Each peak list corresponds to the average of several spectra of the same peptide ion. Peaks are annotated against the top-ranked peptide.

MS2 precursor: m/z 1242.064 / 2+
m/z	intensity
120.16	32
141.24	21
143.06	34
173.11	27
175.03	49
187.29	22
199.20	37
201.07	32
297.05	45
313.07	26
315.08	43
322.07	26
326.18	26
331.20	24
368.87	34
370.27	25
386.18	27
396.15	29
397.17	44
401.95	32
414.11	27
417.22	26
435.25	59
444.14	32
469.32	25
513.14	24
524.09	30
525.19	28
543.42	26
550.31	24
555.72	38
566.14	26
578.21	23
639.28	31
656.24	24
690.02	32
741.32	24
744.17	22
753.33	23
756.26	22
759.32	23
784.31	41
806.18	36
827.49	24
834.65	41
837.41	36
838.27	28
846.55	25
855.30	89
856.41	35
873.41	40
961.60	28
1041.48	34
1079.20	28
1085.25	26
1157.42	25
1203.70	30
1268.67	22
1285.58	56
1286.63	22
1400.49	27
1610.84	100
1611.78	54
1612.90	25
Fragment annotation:
175.03,y(1) +R
322.07,y(2) +F
435.25,y(3) +L
550.31,y(4) +D
784.31,y(6) +SF
1041.48,y(9) +ADA
1285.58,y(11) +ED
1400.49,y(12) +D
1610.84,y(14) +PL
806.18,y(14)++
1085.25,y(19)++
143.06,b(2) +AA
315.08,b(4) +AT
414.11,b(5) +V
543.42,b(6) +E
873.41,b(9) +NSE
417.22,y(3)-H2O
837.41,y(7)-H2O
297.05,b(4)-H2O
396.15,b(5)-H2O
639.28,b(7)-H2O
386.18,a(5)
855.30,y(7) or b(9)-H2O
120.16,imm. F
1286.63,y(11) isotope
1611.78,y(14) isotope
Peptide matches:
* AAATVENSEPLDEDADASFDLFR	99%
Modified residues: none | Explained intensity: 50% | Cleavages seen: 13 of 22 | Order taken from the database: A3-T4, N7-E9, P10-L11, E13-D14, A15-A17, S18-F19

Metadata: Sample source (organism): Zea mays. The fragments were produced by HCD. Fragment masses are of low resolution, good to about 0.5 m/z.